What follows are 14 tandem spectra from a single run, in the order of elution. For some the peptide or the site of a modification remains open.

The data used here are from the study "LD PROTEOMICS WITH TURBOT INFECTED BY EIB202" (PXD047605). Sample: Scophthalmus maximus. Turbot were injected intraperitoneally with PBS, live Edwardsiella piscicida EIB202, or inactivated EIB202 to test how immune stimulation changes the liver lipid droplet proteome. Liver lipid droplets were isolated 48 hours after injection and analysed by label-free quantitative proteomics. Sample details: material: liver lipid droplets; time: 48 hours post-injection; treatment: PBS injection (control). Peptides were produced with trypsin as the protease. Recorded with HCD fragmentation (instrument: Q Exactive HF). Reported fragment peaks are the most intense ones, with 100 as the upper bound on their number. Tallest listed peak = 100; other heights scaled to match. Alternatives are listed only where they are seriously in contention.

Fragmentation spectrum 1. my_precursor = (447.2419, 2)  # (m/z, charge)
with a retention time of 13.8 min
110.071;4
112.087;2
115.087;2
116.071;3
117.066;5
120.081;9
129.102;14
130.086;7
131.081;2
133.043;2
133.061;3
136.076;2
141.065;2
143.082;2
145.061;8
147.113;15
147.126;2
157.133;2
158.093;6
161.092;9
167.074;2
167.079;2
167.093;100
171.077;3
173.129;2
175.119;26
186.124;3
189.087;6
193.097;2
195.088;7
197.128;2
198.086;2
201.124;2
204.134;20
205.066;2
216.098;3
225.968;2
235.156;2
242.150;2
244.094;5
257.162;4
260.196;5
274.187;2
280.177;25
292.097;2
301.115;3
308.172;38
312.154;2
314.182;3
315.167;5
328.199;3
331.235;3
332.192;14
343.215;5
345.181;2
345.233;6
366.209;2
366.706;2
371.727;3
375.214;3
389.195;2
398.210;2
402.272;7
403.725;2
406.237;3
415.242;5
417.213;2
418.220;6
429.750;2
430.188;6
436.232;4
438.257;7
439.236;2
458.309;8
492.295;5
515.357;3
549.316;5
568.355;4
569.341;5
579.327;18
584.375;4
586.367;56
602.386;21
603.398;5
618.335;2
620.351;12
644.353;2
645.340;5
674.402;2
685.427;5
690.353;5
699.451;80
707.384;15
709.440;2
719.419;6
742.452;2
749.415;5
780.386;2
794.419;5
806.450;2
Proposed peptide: SGM(ox)SLAALK
Estimated confidence: fairly high
Next best: none close
Precursor mass error: +0.5 ppm
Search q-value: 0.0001
Assigned peaks:
147.113  y1
260.196  y2
331.235  y3
402.272  y4
515.357  y5
602.386  y6
749.415  y7
375.214  y7 2+
806.450  y8
403.725  y8 2+
145.061  b2
292.097  b3
129.102  y1-H2O
130.086  y1-NH3
584.375  y6-H2O
685.427  y7-CH4SO
343.215  y7-CH4SO 2+
366.209  y7-H2O 2+
366.706  y7-NH3 2+
371.727  y8-CH4SO 2+
117.066  a2
415.242  p-CH4SO 2+
Probable second peptide in the scan: TSQSFGLR (2+, m/z 448.23): y1 175.119, b2 189.087, y4 492.295, y5 579.327, y6 707.384, y7 794.419

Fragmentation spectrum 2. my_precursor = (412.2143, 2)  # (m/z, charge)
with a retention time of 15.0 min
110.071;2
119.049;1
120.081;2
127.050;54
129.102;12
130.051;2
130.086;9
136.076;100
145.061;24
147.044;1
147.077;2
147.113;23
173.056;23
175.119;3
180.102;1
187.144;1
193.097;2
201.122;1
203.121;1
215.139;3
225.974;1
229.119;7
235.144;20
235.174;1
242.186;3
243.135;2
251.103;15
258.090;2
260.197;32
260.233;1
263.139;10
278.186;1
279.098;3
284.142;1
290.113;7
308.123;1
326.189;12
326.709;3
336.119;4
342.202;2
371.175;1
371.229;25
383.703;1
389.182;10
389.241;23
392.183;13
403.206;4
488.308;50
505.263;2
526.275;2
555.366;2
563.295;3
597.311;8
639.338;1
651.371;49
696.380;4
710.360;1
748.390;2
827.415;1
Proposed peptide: GDYVELK
Estimated confidence: high
Next best: none close
Precursor mass error: +2.1 ppm
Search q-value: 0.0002
Assigned peaks:
147.113  y1
260.197  y2
389.241  y3
488.308  y4
651.371  y5
326.189  y5 2+
383.703  y6 2+
173.056  b2
336.119  b3
129.102  y1-H2O
130.086  y1-NH3
242.186  y2-H2O
371.229  y3-H2O
748.390  y6-H2O
145.061  a2
308.123  a3
403.206  p-H2O 2+
201.122  internal-VE-CO
215.139  internal-EL-CO
229.119  internal-VE
243.135  internal-EL
251.103  internal-DY-CO
279.098  internal-DY
342.202  internal-VEL
392.183  internal-YVE
505.263  internal-YVEL
136.076  imm. Y
Probable second peptide in the scan: YVGSMVADVHR (3+, m/z 411.87): y1 175.119, b2 263.139, y4 526.275, y5 597.311, y6 696.380, y7 827.415

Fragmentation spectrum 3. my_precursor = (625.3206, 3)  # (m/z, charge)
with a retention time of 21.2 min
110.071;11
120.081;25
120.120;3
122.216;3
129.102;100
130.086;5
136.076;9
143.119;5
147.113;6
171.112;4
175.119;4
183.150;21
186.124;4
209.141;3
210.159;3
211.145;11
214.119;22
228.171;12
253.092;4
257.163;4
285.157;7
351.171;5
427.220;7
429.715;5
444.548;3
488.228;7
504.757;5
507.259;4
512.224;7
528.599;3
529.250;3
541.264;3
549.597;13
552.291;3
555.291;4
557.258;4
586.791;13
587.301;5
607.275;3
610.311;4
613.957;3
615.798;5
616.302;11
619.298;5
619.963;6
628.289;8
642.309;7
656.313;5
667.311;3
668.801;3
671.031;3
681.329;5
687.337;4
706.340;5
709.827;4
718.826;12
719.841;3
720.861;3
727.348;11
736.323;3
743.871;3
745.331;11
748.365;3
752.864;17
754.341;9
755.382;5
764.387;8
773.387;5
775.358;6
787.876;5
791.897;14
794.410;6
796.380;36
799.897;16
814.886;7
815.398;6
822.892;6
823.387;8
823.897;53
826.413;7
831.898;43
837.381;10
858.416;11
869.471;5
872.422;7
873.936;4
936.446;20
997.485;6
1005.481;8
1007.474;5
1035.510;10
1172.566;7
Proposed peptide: KVPLTDNTFIEQHM(ox)GK
Estimated confidence: high
Next best: none close
Precursor mass error: -0.2 ppm
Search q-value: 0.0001
Assigned peaks:
147.113  y1
351.171  y3
488.228  y4
745.331  y6
858.416  y7
429.715  y7 2+
1005.481  y8
718.826  y12 2+
823.897  y14 2+
549.597  y14 3+
228.171  b2
869.471  b8
129.102  y1-H2O
130.086  y1-NH3
186.124  y2-H2O
552.291  y5-CH4SO
681.329  y6-CH4SO
709.827  y12-H2O 2+
791.897  y14-CH4SO 2+
814.886  y14-H2O 2+
210.159  b2-H2O
211.145  b2-NH3
427.220  internal-PLTD
541.264  internal-PLTDN
642.309  internal-PLTDNT
110.071  imm. H
120.081  imm. F
Probable second peptide in the scan: GGVASGFQHVVTNDM(ox)NVK (3+, m/z 625.97): b3 214.119, b4 285.157, y4 507.259, y7 837.381, y8 936.446, y9 1035.510, y10 1172.566

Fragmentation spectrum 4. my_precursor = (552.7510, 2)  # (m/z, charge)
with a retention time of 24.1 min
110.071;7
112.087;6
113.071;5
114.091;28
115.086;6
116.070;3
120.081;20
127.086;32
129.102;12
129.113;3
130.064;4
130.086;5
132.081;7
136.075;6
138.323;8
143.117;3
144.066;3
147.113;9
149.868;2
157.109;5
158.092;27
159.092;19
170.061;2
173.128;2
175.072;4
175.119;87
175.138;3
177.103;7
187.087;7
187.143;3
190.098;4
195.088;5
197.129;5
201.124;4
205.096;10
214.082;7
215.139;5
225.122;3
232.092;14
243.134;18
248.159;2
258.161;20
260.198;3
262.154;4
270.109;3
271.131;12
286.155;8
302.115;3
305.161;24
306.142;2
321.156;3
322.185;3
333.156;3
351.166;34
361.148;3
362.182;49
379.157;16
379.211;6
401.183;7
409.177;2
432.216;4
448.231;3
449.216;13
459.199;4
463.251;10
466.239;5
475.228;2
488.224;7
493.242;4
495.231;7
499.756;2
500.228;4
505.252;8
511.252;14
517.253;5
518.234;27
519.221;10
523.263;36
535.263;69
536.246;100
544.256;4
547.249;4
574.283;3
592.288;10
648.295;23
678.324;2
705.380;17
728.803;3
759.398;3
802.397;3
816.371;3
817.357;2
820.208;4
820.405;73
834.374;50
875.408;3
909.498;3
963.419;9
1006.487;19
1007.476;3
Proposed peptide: (ac)-VEWTDQER
Estimated confidence: high
Next best: none close
Precursor mass error: -0.8 ppm
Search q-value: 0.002
Assigned peaks:
175.119  y1
432.216  y3
547.249  y4
648.295  y5
834.374  y6
963.419  y7
271.131  b2
157.109  y1-H2O
158.092  y1-NH3
286.155  y2-H2O
816.371  y6-H2O
817.357  y6-NH3
409.177  y6-NH3 2+
114.091  a1
243.134  a2
112.087  imm. R-NH3
129.113  imm. R
159.092  imm. W

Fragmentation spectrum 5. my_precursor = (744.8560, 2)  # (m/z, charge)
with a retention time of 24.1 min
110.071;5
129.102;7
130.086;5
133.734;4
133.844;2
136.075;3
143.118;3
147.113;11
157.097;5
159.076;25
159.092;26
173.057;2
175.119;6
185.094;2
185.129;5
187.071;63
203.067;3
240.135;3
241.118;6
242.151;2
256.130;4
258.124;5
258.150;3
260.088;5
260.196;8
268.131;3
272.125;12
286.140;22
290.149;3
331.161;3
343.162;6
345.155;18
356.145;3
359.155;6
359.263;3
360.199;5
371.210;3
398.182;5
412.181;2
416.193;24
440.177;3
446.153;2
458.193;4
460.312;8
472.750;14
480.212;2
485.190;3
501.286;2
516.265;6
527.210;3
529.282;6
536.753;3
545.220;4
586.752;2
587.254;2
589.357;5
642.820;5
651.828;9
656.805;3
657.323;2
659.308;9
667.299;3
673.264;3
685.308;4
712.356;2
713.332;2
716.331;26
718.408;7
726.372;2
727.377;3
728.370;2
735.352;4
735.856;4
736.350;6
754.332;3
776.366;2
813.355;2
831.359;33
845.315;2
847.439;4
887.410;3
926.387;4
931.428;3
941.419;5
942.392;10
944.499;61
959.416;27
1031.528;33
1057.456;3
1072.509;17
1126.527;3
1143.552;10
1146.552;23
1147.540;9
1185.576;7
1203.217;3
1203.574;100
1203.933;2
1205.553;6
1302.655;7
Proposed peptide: DAVGDSPEEETVLK
Estimated confidence: high
Next best: none close
Precursor mass error: -1.1 ppm
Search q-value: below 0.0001
Assigned peaks:
147.113  y1
260.196  y2
359.263  y3
460.312  y4
589.357  y5
718.408  y6
847.439  y7
944.499  y8
472.750  y8 2+
1031.528  y9
516.265  y9 2+
1146.552  y10
1203.574  y11
1302.655  y12
651.828  y12 2+
187.071  b2
286.140  b3
343.162  b4
458.193  b5
545.220  b6
129.102  y1-H2O
130.086  y1-NH3
1185.576  y11-H2O
642.820  y12-H2O 2+
268.131  b3-H2O
440.177  b5-H2O
527.210  b6-H2O
159.076  a2
735.856  p-H2O 2+
736.350  p-NH3 2+
157.097  internal-VG
173.057  internal-GD
185.094  internal-SP
203.067  internal-DS
260.088  internal-GDS
272.125  internal-VGD
356.145  internal-PEE
359.155  internal-VGDS
485.190  internal-PEEE
685.308  internal-PEEETV

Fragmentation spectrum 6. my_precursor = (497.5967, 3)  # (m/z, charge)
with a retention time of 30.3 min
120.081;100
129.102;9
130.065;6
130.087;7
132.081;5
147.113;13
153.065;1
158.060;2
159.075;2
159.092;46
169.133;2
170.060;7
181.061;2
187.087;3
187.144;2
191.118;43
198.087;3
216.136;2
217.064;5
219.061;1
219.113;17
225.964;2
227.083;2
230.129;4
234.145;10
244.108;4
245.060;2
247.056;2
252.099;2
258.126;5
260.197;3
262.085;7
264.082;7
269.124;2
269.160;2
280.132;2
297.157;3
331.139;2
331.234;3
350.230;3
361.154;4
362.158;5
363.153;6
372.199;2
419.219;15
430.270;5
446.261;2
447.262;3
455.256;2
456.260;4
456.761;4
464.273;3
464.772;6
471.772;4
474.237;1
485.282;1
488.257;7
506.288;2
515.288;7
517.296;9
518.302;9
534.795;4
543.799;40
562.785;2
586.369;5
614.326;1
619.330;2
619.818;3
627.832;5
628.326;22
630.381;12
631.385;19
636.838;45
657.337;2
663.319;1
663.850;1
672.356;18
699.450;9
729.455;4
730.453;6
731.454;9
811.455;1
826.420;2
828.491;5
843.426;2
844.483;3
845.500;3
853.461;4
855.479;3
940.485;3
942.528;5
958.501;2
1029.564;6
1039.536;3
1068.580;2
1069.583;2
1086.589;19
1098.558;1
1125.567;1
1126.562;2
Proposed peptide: FAWGSNELRPVSK
Estimated confidence: high
Next best: none close
Precursor mass error: +0.3 ppm
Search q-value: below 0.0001
Assigned peaks:
147.113  y1
234.145  y2
430.270  y4
586.369  y5
699.450  y6
350.230  y6 2+
828.491  y7
942.528  y8
471.772  y8 2+
1029.564  y9
515.288  y9 2+
1086.589  y10
543.799  y10 2+
636.838  y11 2+
672.356  y12 2+
219.113  b2
129.102  y1-H2O
130.087  y1-NH3
216.136  y2-H2O
506.288  y9-H2O 2+
1068.580  y10-H2O
534.795  y10-H2O 2+
627.832  y11-H2O 2+
628.326  y11-NH3 2+
663.850  y12-NH3 2+
191.118  a2
230.129  internal-AW-CO
244.108  internal-WG
258.126  internal-AW
331.139  internal-WGS
120.081  imm. F
159.092  imm. W
1069.583  y10-H2O isotope

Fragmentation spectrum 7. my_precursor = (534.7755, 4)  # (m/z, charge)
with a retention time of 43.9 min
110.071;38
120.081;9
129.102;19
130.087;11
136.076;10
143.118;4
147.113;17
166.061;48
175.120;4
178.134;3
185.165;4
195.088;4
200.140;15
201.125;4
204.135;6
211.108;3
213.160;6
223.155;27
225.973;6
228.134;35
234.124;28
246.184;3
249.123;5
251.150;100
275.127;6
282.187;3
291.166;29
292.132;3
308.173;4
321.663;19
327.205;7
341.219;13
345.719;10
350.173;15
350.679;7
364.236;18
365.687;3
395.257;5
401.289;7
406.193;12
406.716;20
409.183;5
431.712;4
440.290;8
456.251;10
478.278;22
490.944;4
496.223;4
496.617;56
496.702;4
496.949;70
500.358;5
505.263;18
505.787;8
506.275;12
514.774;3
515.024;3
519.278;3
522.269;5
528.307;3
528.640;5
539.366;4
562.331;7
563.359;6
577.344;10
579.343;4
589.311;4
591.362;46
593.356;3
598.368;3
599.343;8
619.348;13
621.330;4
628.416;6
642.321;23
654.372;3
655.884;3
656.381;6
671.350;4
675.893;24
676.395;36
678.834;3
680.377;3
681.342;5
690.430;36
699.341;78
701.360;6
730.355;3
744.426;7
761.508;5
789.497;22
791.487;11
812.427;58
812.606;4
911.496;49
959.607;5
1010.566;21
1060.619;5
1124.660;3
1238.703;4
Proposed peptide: HHILNDM(ox)NQFNLHLFVK
Estimated confidence: fairly high
Next best: none close
Precursor mass error: -0.3 ppm
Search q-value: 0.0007
Assigned peaks:
147.113  y1
246.184  y2
621.330  y15 3+
275.127  b2
251.150  b4 2+
308.173  b5 2+
730.355  b6
365.687  b6 2+
496.223  b8 2+
129.102  y1-H2O
130.087  y1-NH3
110.071  imm. H
120.081  imm. F

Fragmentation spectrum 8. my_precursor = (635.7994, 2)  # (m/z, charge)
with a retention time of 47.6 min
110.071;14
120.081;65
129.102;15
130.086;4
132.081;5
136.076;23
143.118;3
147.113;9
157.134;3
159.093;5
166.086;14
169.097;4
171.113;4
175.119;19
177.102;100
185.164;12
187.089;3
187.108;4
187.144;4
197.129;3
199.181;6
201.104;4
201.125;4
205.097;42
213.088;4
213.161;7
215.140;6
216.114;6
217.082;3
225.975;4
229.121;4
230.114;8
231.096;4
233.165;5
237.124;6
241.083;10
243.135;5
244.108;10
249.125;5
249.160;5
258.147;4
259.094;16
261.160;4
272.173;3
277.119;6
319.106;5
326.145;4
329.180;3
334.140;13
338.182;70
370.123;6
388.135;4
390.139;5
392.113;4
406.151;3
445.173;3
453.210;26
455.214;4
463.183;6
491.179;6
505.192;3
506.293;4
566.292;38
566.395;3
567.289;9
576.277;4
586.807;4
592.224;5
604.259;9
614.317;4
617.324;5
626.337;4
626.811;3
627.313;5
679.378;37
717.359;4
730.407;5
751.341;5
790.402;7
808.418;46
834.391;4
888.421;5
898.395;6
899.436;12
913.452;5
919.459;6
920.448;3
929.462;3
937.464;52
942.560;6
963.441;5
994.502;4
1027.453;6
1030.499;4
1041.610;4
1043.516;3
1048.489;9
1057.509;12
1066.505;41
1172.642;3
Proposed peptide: GFEEEILDYR
Estimated confidence: high
Next best: none close
Precursor mass error: -2.7 ppm
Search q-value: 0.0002
Assigned peaks:
175.119  y1
338.182  y2
453.210  y3
566.292  y4
679.378  y5
808.418  y6
937.464  y7
1066.505  y8
205.097  b2
334.140  b3
463.183  b4
592.224  b5
790.402  y6-H2O
919.459  y7-H2O
1048.489  y8-H2O
187.089  b2-H2O
445.173  b4-H2O
177.102  a2
215.140  internal-EI-CO
231.096  internal-EE-CO
241.083  internal-EE-H2O
243.135  internal-EI
249.125  internal-FE-CO
259.094  internal-EE
277.119  internal-FE
370.123  internal-EEE-H2O
388.135  internal-EEE
120.081  imm. F
136.076  imm. Y
Probable second peptide in the scan: TQVLVLGLDGAGK (2+, m/z 635.87): y1 147.113, b2 230.114, b3 329.180, y7 617.324, y8 730.407, y10 942.560

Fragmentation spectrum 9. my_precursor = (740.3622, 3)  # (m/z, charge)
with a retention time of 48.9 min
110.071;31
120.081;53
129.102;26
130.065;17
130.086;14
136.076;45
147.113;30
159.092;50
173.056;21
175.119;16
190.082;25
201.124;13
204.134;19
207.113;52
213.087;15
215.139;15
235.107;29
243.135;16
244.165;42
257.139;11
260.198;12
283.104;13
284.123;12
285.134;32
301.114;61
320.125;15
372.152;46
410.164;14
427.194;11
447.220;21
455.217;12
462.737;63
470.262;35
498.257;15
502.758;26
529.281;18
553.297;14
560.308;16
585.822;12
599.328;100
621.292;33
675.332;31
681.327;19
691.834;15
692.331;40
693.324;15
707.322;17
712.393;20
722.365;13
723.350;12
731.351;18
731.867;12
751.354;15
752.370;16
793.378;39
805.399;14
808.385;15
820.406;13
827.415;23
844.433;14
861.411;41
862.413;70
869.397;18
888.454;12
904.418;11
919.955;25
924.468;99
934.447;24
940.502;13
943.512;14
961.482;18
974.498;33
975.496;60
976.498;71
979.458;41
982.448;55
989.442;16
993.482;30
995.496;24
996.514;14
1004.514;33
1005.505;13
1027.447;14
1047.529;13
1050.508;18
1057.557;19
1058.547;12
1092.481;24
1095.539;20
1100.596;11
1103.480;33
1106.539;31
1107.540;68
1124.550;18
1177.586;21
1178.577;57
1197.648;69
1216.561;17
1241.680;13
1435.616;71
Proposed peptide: GPELGVQADDIEAPDIEPEPK
Estimated confidence: high
Next best: none close
Precursor mass error: +0.3 ppm
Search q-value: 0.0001
Assigned peaks:
147.113  y1
244.165  y2
470.262  y4
712.393  y6
827.415  y7
924.468  y8
462.737  y8 2+
995.496  y9
498.257  y9 2+
1124.550  y10
284.123  b3
553.297  b6
982.448  b10
1095.539  b11
129.102  y1-H2O
130.086  y1-NH3
1106.539  y10-H2O
455.217  internal-PDIE
Probable second peptide in the scan: DGQAMLWDLNEGK (2+, m/z 738.84): b2 173.056, y2 204.134, b3 301.114, b4 372.152, y4 447.220, y5 560.308, y6 675.332, y7 861.411, y8 974.498

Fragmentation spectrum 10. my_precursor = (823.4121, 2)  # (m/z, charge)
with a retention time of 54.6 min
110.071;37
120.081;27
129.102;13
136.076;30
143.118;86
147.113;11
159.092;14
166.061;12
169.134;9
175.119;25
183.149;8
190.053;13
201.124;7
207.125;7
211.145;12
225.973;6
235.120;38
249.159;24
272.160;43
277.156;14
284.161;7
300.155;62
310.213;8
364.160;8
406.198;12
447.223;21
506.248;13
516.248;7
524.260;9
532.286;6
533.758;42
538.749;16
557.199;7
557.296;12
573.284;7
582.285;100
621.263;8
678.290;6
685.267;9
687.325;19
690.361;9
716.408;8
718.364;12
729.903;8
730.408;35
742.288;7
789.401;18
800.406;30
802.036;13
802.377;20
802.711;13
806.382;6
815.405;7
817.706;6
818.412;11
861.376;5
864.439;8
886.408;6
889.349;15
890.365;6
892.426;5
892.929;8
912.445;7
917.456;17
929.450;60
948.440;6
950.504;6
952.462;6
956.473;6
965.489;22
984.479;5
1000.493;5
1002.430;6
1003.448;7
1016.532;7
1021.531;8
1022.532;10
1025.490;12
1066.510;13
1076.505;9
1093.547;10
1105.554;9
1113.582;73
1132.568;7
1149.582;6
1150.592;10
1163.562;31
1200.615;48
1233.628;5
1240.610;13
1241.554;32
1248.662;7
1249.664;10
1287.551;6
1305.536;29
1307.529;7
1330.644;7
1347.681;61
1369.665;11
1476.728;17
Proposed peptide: IYEFQFQAITEEK
Estimated confidence: fairly high
Next best: none close
Precursor mass error: +3.7 ppm
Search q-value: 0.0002
Assigned peaks:
147.113  y1
506.248  y4
690.361  y6
818.412  y7
965.489  y8
1093.547  y9
1240.610  y10
1369.665  y11
277.156  b2
406.198  b3
129.102  y1-H2O
800.406  y7-H2O
1076.505  y9-NH3
249.159  a2
120.081  imm. F
136.076  imm. Y

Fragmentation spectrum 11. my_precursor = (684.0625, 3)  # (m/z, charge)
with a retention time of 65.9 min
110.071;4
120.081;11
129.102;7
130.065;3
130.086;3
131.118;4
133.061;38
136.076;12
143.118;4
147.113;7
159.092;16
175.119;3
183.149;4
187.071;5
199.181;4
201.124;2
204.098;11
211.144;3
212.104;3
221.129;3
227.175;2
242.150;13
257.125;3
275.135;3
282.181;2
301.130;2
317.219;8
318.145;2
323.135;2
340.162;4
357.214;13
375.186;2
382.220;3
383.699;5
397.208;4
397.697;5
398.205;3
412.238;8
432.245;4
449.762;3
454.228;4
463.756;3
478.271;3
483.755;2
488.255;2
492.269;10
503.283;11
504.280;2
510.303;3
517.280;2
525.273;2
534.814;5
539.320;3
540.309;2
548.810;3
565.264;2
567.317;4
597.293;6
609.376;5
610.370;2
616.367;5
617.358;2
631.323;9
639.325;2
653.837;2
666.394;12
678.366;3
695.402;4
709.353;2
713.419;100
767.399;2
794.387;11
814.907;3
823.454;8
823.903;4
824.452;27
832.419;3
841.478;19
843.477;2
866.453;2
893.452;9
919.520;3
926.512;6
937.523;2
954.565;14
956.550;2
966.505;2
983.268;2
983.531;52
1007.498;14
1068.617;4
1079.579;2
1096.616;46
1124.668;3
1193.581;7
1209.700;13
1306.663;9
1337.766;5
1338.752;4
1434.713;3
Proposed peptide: KGPNIVGPYGLLQPIADGIK
Estimated confidence: high
Next best: none close
Precursor mass error: +1.7 ppm
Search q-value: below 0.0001
Assigned peaks:
147.113  y1
317.219  y3
432.245  y4
503.283  y5
616.367  y6
713.419  y7
357.214  y7 2+
841.478  y8
954.565  y9
1124.668  y11
510.303  b5
609.376  b6
666.394  b7
926.512  b9
463.756  b9 2+
983.531  b10
492.269  b10 2+
1096.616  b11
548.810  b11 2+
1209.700  b12
1337.766  b13
129.102  y1-H2O
130.086  y1-NH3
824.452  y8-NH3
412.238  y8-H2O 2+
966.505  b10-NH3
483.755  b10-NH3 2+
1079.579  b11-NH3
1068.617  a11
183.149  internal-PI-CO
187.071  internal-AD
199.181  internal-LL-CO
211.144  internal-PI
212.104  internal-PN
227.175  internal-LL
242.150  internal-LQ
282.181  internal-PIA
318.145  internal-GPY
397.208  internal-PIAD
454.228  internal-PIADG
567.317  internal-PIADGI
136.076  imm. Y

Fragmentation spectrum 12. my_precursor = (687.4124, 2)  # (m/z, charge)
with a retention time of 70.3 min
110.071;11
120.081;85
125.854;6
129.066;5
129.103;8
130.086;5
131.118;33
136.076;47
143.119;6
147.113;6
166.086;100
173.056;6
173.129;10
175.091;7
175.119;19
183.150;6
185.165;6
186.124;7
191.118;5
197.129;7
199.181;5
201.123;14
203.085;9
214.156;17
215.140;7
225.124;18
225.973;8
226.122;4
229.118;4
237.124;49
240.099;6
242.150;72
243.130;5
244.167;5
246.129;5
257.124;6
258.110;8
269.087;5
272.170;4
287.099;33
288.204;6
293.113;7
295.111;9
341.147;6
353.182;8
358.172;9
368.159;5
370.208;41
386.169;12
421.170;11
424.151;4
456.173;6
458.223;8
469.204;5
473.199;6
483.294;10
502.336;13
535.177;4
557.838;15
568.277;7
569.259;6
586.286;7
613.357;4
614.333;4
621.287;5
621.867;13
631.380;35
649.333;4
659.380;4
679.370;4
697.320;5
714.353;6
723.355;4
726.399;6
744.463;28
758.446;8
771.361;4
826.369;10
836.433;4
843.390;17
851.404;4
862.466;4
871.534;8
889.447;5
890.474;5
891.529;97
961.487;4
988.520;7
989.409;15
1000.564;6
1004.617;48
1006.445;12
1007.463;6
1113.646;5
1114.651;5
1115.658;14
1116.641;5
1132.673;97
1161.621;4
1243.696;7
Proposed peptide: LQQIFIELTLR
Estimated confidence: medium
Next best: LQQLFIELTLR - very low
Assigned peaks, taking the likeliest candidate:
175.119  y1
288.204  y2
502.336  y4
631.380  y5
744.463  y6
891.529  y7
1004.617  y8
1132.673  y9
242.150  b2
370.208  b3
483.294  b4
1115.658  y9-NH3
557.838  y9-H2O 2+
1243.696  y10-NH3
621.867  y10-H2O 2+
225.124  b2-NH3
353.182  b3-NH3
214.156  a2
197.129  internal-LT-H2O
215.140  internal-LT
257.124  internal-QQ
120.081  imm. F

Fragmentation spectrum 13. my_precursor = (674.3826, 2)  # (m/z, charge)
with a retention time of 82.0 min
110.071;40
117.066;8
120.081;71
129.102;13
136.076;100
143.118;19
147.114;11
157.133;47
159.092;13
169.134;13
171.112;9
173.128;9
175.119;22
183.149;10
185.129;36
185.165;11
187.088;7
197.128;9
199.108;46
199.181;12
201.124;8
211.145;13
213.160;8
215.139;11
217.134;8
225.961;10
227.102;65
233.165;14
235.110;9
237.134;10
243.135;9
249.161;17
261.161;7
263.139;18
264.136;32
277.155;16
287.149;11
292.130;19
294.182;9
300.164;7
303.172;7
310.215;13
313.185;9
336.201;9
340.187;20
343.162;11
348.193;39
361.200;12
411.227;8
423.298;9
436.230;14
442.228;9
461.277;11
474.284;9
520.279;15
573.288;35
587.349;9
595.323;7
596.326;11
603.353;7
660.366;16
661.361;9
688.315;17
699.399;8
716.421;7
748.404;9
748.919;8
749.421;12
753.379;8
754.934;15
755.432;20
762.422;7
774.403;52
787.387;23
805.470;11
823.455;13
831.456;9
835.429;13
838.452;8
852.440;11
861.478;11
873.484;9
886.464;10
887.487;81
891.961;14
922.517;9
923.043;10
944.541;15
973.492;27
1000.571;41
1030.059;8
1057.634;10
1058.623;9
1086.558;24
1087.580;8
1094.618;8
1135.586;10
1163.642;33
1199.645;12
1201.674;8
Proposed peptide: ALYLINWIWR
Estimated confidence: high
Next best: none close
Precursor mass error: +0.5 ppm
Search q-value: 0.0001
Assigned peaks:
175.119  y1
361.200  y2
474.284  y3
660.366  y4
774.403  y5
887.487  y6
1000.571  y7
1163.642  y8
185.129  b2
348.193  b3
461.277  b4
157.133  a2
136.076  imm. Y
159.092  imm. W
Probable second peptide in the scan: PELAVENVVVHPLVLLSVVDHFNR (4+, m/z 674.63): b2 227.102, b3 340.187, b4 411.227, y3 436.230, y4 573.288, y5 688.315, b7 753.379, y6 787.387, y8 973.492

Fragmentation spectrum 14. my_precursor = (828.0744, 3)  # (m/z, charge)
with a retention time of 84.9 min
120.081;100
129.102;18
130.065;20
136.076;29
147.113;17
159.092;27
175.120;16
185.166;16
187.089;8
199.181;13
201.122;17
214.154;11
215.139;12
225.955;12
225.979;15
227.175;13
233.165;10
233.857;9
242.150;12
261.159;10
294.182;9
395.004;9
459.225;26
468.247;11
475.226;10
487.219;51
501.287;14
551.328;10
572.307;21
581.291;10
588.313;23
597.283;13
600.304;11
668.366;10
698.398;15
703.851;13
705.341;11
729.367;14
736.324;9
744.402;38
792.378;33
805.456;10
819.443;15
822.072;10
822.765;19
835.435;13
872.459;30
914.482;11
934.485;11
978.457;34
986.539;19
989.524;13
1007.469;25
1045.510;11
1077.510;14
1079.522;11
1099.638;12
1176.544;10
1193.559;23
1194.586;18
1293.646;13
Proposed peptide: DELHQIVGDWVLVWSVTDNEK
Estimated confidence: fairly high
Next best: none close
Precursor mass error: -6.5 ppm
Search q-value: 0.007
Assigned peaks:
147.113  y1
705.341  y6
792.378  y7
978.457  y8
1077.510  y9
835.435  b7
1007.469  b9
1193.559  b10
597.283  b10 2+
989.524  b17 2+
129.102  y1-H2O
187.089  y3-NH3 2+
487.219  y4-H2O
729.367  y12-H2O 2+
1176.544  b10-NH3
822.072  p-H2O 3+
159.092  imm. W